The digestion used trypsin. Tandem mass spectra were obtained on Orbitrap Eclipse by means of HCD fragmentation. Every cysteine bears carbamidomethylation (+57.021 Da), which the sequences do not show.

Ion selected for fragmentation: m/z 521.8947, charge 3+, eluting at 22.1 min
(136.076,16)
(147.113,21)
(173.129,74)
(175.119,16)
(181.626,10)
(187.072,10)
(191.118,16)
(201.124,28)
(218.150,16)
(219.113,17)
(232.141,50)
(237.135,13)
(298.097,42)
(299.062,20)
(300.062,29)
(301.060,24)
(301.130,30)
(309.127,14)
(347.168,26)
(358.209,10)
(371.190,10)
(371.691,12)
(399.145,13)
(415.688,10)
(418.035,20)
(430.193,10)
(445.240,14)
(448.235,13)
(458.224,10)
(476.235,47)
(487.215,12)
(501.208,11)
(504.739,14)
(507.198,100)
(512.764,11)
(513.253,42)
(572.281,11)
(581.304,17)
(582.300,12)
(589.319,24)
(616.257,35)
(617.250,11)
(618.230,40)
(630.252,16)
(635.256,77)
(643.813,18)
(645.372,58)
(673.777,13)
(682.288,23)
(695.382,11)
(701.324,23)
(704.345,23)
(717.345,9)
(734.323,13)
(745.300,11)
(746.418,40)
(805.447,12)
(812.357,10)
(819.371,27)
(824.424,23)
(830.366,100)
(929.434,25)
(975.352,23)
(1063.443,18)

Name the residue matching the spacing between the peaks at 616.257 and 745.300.
Observed 129.043, residue mass 129.043, matched to glutamate (E).

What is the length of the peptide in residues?
14 residues in total.

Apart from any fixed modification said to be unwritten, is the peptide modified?
Negative.

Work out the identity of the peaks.
y_1 147.113
y_2 218.150
y_4 476.235
y_5 589.319
y_6 704.345
y_7 819.371
b_4 430.193
b_5 487.215
b_6 616.257
b_7 745.300
b_9 975.352
y_2-NH3 201.124
y_4-H2O 458.224

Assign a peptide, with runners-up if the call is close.
KDADGEEDDIEEAK (confidence 99%)
Apparently also in the isolation window: TVYHAEEVQCDGR (3+, m/z 521.90): y_1 175.119, y_2 232.141, y_3 347.168, y_4 507.198, b_5 572.281, y_5 635.256, b_6 701.324, y_6 734.323, b_7 830.366, b_8 929.434, y_9 1063.443